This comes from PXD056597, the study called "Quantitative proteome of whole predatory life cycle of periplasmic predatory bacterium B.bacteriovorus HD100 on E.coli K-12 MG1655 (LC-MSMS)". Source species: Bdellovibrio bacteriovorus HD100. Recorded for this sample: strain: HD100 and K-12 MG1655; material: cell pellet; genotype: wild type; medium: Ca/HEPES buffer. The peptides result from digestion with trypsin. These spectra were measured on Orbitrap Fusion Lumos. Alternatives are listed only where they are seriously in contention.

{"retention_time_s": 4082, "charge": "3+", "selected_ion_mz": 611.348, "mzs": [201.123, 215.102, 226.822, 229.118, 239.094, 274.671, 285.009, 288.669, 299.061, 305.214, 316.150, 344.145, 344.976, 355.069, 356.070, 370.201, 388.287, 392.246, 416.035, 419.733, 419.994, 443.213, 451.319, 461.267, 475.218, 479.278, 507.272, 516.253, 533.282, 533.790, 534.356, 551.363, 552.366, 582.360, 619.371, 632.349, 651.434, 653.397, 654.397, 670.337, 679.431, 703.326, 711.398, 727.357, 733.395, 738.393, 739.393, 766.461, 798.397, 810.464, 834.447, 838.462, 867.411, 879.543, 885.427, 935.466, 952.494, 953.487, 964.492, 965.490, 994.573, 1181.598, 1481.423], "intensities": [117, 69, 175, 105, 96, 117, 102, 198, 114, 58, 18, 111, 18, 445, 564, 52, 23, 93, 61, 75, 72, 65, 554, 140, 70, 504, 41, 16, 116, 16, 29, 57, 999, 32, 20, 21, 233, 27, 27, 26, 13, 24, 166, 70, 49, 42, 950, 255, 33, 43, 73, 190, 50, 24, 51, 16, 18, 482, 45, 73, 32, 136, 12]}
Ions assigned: [(451.319, "y1"), (552.366, "y2"), (651.434, "y3"), (766.461, "y4"), (879.543, "y5"), (994.573, "y6"), (392.246, "b1"), (479.278, "b2"), (739.393, "b4"), (838.462, "b5"), (953.487, "b6"), (1181.598, "b8"), (534.356, "y2-18"), (461.267, "b2-18"), (711.398, "a4"), (810.464, "a5"), (201.123, "internal VT"), (215.102, "internal VD"), (229.118, "internal DL"), (316.150, "internal DVT"), (344.145, "internal DLD"), (443.213, "internal VDLD"), (475.218, "internal PYVD"), (703.326, "internal PYVDLD"), (305.214, "whole tag")]
Ranking:
* [TMTpro]-SSPYVDLDVTK[TMTpro], 99%
Modifications: a TMTpro tag on the N-terminus and a TMTpro tag on K11; Matched intensity: 64%; Cleavages seen: 9 of 10; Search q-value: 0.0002; Source protein: Type II secretion system protein J (Bd1588, Q6MMN8); Taxon: Bdellovibrio bacteriovorus; Precursor neutral mass: 1831.022 Da; Residues the ladder does not order: P3-Y4